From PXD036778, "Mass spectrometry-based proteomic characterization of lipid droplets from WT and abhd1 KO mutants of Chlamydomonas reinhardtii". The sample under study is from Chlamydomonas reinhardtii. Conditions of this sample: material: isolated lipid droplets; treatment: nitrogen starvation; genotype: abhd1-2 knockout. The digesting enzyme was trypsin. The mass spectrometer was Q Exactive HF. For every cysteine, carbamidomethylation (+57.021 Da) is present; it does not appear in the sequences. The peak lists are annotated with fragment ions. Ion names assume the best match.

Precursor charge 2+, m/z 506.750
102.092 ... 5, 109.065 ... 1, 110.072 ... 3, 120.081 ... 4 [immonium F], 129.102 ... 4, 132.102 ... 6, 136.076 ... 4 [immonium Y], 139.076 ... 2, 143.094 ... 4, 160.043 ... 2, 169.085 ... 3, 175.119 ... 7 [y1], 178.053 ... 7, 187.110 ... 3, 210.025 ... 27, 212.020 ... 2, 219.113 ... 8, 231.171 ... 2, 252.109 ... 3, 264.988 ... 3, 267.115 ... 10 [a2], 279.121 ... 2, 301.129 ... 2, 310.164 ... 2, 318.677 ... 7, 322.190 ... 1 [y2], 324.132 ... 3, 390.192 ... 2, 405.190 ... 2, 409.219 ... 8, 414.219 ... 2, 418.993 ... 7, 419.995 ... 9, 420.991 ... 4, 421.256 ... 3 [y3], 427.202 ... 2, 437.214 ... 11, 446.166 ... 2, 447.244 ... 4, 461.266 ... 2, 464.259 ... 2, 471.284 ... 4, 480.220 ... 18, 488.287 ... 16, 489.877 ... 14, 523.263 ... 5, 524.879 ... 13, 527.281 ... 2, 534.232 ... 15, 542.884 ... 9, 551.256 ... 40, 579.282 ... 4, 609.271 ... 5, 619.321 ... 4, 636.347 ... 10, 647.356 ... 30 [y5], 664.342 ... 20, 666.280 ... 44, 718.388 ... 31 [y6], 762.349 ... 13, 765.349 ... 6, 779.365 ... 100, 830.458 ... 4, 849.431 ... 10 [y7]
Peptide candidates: {"YMAPEVFR": "99%"}
Elemental formula: C47H69N11O12S; Calculated monoisotopic mass: 1011.4848 Da; Residues whose order the peaks leave open: P4-E5